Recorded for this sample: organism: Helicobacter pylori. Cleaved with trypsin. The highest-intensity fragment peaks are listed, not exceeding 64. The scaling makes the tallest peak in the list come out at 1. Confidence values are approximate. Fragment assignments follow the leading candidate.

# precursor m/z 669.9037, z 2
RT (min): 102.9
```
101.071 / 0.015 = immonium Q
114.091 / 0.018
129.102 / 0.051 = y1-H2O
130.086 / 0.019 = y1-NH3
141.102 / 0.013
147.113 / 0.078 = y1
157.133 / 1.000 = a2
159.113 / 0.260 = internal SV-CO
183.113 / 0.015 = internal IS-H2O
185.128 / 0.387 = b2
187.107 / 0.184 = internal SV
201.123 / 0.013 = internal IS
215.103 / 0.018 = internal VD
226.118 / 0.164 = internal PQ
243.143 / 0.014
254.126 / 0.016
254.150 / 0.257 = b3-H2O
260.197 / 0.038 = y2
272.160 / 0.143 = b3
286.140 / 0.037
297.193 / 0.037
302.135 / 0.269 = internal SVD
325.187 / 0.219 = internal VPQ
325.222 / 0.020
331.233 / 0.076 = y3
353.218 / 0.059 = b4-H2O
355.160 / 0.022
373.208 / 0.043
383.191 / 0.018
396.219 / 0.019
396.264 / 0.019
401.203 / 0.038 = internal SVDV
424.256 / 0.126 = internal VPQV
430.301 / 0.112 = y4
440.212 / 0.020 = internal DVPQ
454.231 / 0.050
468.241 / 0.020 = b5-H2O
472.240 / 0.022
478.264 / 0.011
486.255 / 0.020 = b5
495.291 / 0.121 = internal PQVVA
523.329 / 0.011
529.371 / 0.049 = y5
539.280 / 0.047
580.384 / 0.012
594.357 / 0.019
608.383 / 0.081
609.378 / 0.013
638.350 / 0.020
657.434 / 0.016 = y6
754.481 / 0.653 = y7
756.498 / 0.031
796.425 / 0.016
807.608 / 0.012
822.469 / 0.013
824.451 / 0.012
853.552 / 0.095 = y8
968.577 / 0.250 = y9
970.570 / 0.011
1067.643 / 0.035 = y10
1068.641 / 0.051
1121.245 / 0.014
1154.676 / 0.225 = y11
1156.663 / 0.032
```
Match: AISVDVPQVVALK 99%
PTMs: none | Elemental formula: C61H107N15O18 | Calculated mass: 1337.7919 Da | Error: +0.7 ppm | Backbone bonds with an ion: 11 of 12 | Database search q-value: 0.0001 | Protein match: Elongation factor P (efp, P56004) | Residues: 121-133 | Stretches of unproven order: A1-I2